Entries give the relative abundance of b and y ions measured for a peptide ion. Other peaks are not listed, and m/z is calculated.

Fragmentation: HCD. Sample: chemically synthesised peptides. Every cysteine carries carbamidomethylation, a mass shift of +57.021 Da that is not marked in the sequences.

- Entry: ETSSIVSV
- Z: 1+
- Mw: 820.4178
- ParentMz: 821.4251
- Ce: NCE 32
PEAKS
205.118 38 y2;
231.098 55 b2;
304.187 21 y3;
318.130 31 b3;
405.162 100 b4;
518.246 59 b5;
617.314 21 b6
$$$$

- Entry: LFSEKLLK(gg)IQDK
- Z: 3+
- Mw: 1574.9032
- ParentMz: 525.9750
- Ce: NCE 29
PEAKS
147.113 12 y1;
261.160 16 b2;
262.140 8 y2;
390.198 6 y3;
429.756 2 y6(2+);
503.282 11 y4;
550.345 10 y8(2+);
614.867 4 y9(2+);
658.383 100 y10(2+);
718.413 3 b6;
731.917 57 y11(2+);
745.420 8 y5;
858.504 8 y6;
971.588 9 y7;
1099.683 2 y8
$$$$

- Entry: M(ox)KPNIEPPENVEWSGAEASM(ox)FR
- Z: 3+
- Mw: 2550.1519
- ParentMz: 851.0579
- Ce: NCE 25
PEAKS
276.138 14 b2;
469.223 10 y3;
526.758 3 b9(2+);
556.255 26 y4;
579.256 26 y10(2+);
583.779 22 b10(2+);
600.317 5 b5;
627.292 33 y5;
633.313 39 b11(2+);
643.777 4 y11(2+);
693.311 3 y12(2+);
697.835 63 b12(2+);
729.360 68 b6;
756.334 39 y6;
790.874 46 b13(2+);
827.372 23 y7;
834.390 53 b14(2+);
862.901 11 b15(2+);
863.380 11 y15(2+);
884.393 95 y8;
898.420 18 b16(2+);
911.907 70 y16(2+);
962.941 17 b17(2+);
971.425 100 y9;
998.459 13 b18(2+);
1052.508 10 b9;
1138.518 4 y20(2+);
1157.504 51 y10;
1166.551 12 b10;
1265.620 16 b11;
1286.547 32 y11;
1394.662 24 b12
$$$$

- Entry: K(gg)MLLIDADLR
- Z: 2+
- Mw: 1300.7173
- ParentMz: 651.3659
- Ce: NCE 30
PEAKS
175.119 5 y1;
288.203 59 y2;
374.186 21 b2;
403.230 4 y3;
474.267 17 y4;
487.270 35 b3;
530.297 1 y9(2+);
589.294 33 y5;
600.354 19 b4;
702.378 47 y6;
713.438 10 b5;
815.462 63 y7;
828.465 3 b6;
899.502 1 b7;
928.546 100 y8;
1014.529 8 b8;
1059.587 27 y9
$$$$

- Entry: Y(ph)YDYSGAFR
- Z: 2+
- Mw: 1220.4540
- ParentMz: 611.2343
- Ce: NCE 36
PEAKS
175.119 28 y1;
322.187 10 y2;
393.224 7 y3;
407.100 31 b2;
450.246 34 y4;
522.127 50 b3;
537.278 67 y5;
700.341 78 y6;
815.368 100 y7;
978.432 12 y8
$$$$

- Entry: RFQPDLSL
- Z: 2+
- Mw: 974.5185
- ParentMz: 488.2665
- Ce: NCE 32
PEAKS
132.102 30 y1;
219.134 34 y2;
304.177 4 b2;
322.661 2 b5(2+);
332.218 1 y3;
422.719 1 b7(2+);
432.235 35 b3;
544.298 2 y5;
644.315 100 b5;
757.399 38 b6;
844.431 24 b7
$$$$

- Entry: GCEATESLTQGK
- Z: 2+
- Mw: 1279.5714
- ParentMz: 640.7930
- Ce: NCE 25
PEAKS
147.113 3 y1;
204.134 28 y2;
218.059 100 b2;
332.193 18 y3;
347.102 50 b3;
418.139 30 b4;
432.227 1 y8(2+);
433.241 39 y4;
519.187 16 b5;
532.267 5 y10(2+);
546.325 17 y5;
612.282 8 y11(2+);
633.357 55 y6;
648.229 8 b6;
735.261 3 b7;
762.399 54 y7;
848.345 5 b8;
863.447 97 y8;
934.484 82 y9;
949.393 3 b9;
1063.527 79 y10;
1077.452 4 b10;
1134.473 1 b11
$$$$

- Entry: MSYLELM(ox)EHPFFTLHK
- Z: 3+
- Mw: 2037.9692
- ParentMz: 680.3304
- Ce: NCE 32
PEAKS
147.113 35 y1;
219.080 66 b2;
284.172 70 y2;
382.143 32 b3;
397.256 11 y3;
445.250 7 y7(2+);
495.227 6 b4;
498.303 17 y4;
513.780 5 y8(2+);
578.301 4 y9(2+);
645.372 15 y5;
651.819 23 y10(2+);
708.361 51 y11(2+);
772.882 62 y12(2+);
792.440 9 y6;
829.424 56 y13(2+);
889.493 100 y7;
910.956 35 y14(2+);
954.472 33 y15(2+);
1026.552 23 y8;
1150.491 3 b9;
1155.595 12 y9;
1302.630 8 y10
$$$$

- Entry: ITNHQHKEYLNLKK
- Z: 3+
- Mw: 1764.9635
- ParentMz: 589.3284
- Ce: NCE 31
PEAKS
147.113 57 y1;
215.139 28 b2;
275.208 19 y2;
388.292 7 y3;
430.230 20 b7(2+);
466.241 4 b4;
494.752 23 b8(2+);
502.335 16 y4;
576.283 20 b9(2+);
615.419 18 y5;
632.825 15 b10(2+);
689.847 57 b11(2+);
746.389 30 b12(2+);
776.423 100 y12(2+);
778.482 27 y6;
810.436 15 b13(2+);
826.947 99 y13(2+);
907.525 30 y7
$$$$

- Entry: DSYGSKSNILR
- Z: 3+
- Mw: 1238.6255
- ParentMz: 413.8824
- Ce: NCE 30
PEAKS
175.119 28 y1;
203.066 16 b2;
288.203 19 y2;
365.732 27 y6(2+);
401.287 10 y3;
409.248 20 y7(2+);
437.759 97 y8(2+);
515.330 21 y4;
519.291 48 y9(2+);
562.807 5 y10(2+);
602.362 100 y5;
730.457 13 y6;
817.489 7 y7;
874.510 13 y8
$$$$

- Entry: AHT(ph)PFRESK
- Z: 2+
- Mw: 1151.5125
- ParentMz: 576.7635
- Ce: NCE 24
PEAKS
147.113 7 y1;
209.103 100 b2;
234.145 23 y2;
363.187 9 y3;
390.117 50 b3;
472.716 8 y7(2+);
503.711 6 b8(2+);
541.245 24 y8(2+);
634.238 3 b5;
666.357 3 y5;
763.410 87 y6;
790.340 7 b6;
919.382 14 b7;
944.424 38 y7;
1006.414 3 b8
$$$$